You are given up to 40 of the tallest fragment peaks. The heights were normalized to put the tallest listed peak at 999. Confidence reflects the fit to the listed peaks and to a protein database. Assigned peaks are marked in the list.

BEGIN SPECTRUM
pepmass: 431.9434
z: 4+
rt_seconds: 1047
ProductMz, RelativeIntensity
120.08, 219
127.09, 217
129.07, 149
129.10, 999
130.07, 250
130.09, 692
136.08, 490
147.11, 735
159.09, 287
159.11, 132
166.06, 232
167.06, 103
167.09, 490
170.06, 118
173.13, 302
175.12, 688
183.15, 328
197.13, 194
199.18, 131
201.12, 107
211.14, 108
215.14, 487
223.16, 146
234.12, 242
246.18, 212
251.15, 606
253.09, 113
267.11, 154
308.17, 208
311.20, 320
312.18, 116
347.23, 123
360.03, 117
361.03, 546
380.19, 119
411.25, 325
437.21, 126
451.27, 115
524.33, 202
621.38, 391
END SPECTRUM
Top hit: unknown

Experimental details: Proteins were proteolysed with trypsin. Peptide fragmentation: HCD.